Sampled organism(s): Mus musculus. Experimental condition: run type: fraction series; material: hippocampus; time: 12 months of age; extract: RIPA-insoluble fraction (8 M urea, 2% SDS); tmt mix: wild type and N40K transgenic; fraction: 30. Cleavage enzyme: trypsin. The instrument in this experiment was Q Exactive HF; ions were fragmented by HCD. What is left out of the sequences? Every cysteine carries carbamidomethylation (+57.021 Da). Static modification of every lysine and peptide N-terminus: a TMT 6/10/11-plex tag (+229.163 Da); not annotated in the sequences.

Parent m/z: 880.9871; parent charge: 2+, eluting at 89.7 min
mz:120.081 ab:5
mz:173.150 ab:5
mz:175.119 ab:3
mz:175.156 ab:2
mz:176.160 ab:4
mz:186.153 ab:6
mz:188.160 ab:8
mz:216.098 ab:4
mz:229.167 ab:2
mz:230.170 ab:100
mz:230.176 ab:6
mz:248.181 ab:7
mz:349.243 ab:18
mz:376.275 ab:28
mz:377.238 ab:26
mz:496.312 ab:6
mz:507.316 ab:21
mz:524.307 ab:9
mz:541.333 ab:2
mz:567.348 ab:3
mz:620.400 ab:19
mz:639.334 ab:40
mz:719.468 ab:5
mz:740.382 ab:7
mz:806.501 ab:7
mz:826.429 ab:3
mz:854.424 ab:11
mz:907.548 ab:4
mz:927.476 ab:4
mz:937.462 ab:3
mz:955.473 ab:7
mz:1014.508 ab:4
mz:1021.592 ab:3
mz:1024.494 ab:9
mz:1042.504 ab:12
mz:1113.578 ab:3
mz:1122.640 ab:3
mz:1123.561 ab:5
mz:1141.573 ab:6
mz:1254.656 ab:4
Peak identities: y1 at 376.275, y2 at 507.316, y3 at 620.400, y4 at 719.468, y5 at 806.501, y6 at 907.548, y7 at 1021.592, y8 at 1122.640, b1 at 377.238, b2 at 524.307, b3 at 639.334, b4 at 740.382, b5 at 854.424, b6 at 955.473, b7 at 1042.504, b8 at 1141.573, b9 at 1254.656, b6-H2O at 937.462, b7-H2O at 1024.494, b8-H2O at 1123.561, a1 at 349.243, a2 at 496.312, a5 at 826.429, a6 at 927.476, a7 at 1014.508, a8 at 1113.578, internal-TN at 216.098, Imm-F at 120.081, intact tag at 230.170
Matches:
1) FFDTNTSVLMK	0.99
Formula: C75[13C]8H131N15[15N]2O22S; Calculated mass: 1759.9584 Da; Precursor mass error: +0.7 ppm; From protein: Cytoskeleton-associated protein 5 (Ckap5, A2AGT5); Location: 1253-1263; Taxon: Mus musculus; Precursor neutral mass: 1759.960 Da; Order taken from the database: none